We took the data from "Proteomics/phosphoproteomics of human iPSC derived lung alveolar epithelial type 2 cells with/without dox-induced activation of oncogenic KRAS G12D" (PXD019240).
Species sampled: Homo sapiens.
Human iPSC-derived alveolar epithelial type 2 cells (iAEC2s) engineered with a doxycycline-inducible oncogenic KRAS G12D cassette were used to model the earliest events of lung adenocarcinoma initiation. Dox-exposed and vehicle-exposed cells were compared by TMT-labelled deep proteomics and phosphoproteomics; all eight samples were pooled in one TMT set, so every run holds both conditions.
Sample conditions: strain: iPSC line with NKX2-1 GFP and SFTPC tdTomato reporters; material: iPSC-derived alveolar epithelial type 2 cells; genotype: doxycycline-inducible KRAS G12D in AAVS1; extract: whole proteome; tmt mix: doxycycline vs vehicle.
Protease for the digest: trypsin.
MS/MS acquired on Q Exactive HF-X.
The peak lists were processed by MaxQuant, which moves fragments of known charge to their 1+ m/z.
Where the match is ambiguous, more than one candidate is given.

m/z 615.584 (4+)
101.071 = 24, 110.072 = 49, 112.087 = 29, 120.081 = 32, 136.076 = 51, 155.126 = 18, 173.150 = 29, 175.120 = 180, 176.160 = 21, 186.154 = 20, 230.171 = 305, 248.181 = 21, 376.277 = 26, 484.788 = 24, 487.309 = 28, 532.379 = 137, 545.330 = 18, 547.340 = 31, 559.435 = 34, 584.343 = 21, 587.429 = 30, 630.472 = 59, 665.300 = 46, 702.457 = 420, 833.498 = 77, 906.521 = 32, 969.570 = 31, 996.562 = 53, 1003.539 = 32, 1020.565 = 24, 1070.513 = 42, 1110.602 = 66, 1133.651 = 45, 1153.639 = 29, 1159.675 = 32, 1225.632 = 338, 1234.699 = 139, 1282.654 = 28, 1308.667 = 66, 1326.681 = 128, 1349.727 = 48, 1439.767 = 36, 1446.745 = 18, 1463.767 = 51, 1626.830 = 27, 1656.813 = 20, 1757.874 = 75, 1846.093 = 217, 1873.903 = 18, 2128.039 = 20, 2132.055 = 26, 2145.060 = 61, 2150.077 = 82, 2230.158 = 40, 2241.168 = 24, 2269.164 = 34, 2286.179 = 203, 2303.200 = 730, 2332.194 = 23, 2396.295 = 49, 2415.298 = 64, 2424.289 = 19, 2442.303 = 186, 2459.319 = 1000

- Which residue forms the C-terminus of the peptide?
  Arginine (R)

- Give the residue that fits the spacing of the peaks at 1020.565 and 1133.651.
  The difference is 113.086, which corresponds to leucine or isoleucine (L/I), residue mass 113.084.

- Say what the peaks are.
  175.120 = y1+ +R, 532.379 = y2+ +K(tmt), 906.521 = y6+, 1020.565 = y7+ +N, 1133.651 = y8+ +L, 1234.699 = y9+ +T, 1349.727 = y10+ +D, 1463.767 = y11+ +N, 1626.830 = y12+ +Y, 1757.874 = y13+ +M, 587.429 = b1+ +(tmt)-K(tmt), 702.457 = b2+ +D, 833.498 = b3+ +M, 996.562 = b4+ +Y, 1110.602 = b5+ +N, 1225.632 = b6+ +D, 1326.681 = b7+ +T, 1439.767 = b8+ +L, 1003.539 = y7-NH3+, 1446.745 = y11-NH3+, 1308.667 = b7-H2O+, 559.435 = a1+, 2459.319 = prec+, 112.087 = R-NH3 immonium, 136.076 = Y immonium, 230.171 = tag ion

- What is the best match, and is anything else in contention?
  (tmt)-K(tmt)DMYNDTLNGSTEK(tmt)R
Certainty: 0.99
Alternatives: none